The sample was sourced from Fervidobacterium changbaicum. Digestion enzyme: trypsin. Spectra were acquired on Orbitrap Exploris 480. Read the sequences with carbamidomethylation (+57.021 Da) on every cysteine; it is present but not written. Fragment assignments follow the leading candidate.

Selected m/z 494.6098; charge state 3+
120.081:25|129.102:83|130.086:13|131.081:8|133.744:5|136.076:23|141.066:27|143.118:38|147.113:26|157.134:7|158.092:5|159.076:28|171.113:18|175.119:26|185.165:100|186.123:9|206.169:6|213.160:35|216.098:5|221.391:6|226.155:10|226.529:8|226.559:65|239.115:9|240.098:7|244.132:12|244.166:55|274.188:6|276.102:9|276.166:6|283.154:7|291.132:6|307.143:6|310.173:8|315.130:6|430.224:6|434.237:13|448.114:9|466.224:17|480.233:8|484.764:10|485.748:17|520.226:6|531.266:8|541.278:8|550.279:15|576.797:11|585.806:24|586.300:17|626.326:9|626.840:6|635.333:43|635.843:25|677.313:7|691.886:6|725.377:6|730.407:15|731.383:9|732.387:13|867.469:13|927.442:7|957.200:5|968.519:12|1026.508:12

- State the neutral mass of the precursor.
  1480.808 Da; that is (m/z − 1.00728) times 3.

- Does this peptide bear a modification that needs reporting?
  No, none to report.

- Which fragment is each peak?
  y1+ at 147.11, y2+ at 244.17, y4+ at 430.22, y7+ at 730.41, y8+ at 867.47, y8++ at 434.24, y9+ at 968.52, y9++ at 484.76, y10++ at 550.28, y11++ at 585.81, y12++ at 635.33, y13++ at 691.89, b2+ at 213.16, y1-H2O+ at 129.10, y1-NH3+ at 130.09, y2-H2O+ at 226.16, y10-H2O++ at 541.28, y11-H2O++ at 576.80, y12-H2O++ at 626.33, a2+ at 185.17

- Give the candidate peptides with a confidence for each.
  VIVAMTHTAKGEPK
ID confidence: 0.99

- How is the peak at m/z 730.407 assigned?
  It is y7+ at m/z 730.407: the last 7 residues (TAKGEPK), charge 1+.

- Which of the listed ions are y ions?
  y1, y2, y4, y7, y8, y9, y10, y11, y12 and y13.

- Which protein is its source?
  CoA transferase subunit B (CBS1_00050, A0AAE5XDL9), residues 138 to 151.

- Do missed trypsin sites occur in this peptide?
  1 altogether: after K10.